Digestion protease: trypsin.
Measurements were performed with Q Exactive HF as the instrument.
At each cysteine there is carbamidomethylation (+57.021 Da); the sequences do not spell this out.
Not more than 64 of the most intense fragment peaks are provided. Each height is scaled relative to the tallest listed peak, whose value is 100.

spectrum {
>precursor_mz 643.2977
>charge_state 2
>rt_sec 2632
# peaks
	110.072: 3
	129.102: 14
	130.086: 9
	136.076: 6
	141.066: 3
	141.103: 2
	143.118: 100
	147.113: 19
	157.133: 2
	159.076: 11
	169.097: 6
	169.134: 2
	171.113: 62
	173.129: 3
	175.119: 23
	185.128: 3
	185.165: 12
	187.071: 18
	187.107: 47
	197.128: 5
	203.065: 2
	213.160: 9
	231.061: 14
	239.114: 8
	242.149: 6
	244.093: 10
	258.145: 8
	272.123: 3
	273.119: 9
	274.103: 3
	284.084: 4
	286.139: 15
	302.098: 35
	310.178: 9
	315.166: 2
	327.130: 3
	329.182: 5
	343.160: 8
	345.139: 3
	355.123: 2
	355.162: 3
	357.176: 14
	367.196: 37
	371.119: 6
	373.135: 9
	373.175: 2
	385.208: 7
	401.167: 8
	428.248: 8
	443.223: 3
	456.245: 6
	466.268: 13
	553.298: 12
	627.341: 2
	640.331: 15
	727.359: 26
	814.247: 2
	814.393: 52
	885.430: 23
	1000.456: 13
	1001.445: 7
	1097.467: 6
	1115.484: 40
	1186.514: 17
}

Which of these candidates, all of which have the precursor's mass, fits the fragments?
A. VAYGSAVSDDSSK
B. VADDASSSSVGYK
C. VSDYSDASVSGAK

(B)

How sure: 0.99
Peak annotations: [(129.102, "y1-H2O"), (130.086, "y1-NH3"), (136.076, "imm. Y"), (141.066, "int AS-H2O"), (143.118, "a2"), (147.113, "y1"), (159.076, "int AS"), (169.097, "int SV-H2O"), (171.113, "b2"), (187.071, "int AD"), (187.107, "int SV"), (203.065, "int DD-CO"), (231.061, "int DD"), (258.145, "a3"), (274.103, "int DAS"), (286.139, "b3"), (302.098, "int ADD"), (310.178, "y2"), (367.196, "y3"), (373.135, "int ADDA"), (401.167, "b4"), (443.223, "y9²⁺"), (466.268, "y4"), (553.298, "y5"), (640.331, "y6"), (727.359, "y7"), (814.393, "y8"), (885.430, "y9"), (1000.456, "y10"), (1097.467, "y11-H2O"), (1115.484, "y11"), (1186.514, "y12")]